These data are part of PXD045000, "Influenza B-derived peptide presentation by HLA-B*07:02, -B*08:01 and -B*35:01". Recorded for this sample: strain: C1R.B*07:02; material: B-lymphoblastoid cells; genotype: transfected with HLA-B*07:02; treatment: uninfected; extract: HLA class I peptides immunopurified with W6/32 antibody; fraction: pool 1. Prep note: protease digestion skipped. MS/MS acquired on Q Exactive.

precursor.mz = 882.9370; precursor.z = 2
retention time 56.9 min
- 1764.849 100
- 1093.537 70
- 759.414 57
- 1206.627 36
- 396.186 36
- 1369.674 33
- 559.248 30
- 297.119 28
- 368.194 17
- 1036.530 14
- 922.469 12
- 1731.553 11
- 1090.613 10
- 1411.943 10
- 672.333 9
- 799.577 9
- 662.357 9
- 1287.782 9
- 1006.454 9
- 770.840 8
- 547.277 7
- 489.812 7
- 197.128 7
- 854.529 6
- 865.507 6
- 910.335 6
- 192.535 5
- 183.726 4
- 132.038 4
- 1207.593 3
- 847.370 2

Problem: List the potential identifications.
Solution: [-17.0265]-QGQVYLGNYPPFKDR (confidence 99%)

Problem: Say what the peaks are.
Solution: 1093.537 y9, 759.414 y6, 1206.627 y10, 396.186 b4, 1369.674 y11, 559.248 b5, 297.119 b3, 368.194 a4, 1036.530 y8, 922.469 y7, 672.333 b6, 662.357 y5, 1006.454 b9, 547.277 y9++

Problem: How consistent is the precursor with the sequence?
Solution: The expected m/z is 882.9388, making the error -2.1 ppm.

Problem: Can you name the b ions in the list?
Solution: b3, b4, b5, b6 and b9.

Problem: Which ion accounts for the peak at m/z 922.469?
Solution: The peak at m/z 922.469 is the ion y7, which here means the last 7 residues (YPPFKDR), charge 1+.

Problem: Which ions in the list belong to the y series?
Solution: y5, y6, y7, y8, y9, y10 and y11.